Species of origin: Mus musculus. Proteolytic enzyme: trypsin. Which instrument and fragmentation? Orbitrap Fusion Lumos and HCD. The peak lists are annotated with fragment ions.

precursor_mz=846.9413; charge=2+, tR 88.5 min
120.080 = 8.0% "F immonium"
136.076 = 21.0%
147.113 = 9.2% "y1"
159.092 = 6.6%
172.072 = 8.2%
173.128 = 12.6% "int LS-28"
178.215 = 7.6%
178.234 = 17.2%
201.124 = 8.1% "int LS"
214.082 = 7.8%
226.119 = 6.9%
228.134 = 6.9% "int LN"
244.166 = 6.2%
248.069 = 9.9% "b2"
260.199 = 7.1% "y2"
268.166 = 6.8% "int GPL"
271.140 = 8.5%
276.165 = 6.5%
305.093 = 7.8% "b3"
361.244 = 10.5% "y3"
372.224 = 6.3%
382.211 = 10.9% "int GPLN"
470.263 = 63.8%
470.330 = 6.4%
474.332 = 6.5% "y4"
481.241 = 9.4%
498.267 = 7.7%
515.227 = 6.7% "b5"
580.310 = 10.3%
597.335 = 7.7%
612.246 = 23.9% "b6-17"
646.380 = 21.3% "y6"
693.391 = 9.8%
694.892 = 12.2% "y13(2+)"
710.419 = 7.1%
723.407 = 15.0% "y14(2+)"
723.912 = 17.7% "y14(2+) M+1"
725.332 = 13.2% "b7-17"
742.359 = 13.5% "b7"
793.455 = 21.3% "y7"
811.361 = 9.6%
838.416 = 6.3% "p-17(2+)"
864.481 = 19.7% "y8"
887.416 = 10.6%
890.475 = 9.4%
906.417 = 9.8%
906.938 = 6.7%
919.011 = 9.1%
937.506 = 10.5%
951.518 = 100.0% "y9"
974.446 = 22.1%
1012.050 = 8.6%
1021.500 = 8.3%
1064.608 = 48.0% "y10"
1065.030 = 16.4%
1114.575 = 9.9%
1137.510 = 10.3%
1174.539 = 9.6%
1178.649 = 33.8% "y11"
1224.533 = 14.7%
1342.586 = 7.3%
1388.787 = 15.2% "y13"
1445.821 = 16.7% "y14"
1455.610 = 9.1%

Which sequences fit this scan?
{"SC[Carbamidomethyl]GPLNLSAFGDLTIK": 0.99}

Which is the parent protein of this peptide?
Multivesicular body subunit 12A (Mvb12a, Q78HU3), residues 228 to 243.

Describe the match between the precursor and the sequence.
Calculation gives m/z 846.9349, hence an error of +7.6 ppm.

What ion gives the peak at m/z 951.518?
m/z 951.518 is assigned as y9, that is, the last 9 residues (SAFGDLTIK), charge 1+.

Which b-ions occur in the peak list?
b2, b3, b5 and b7.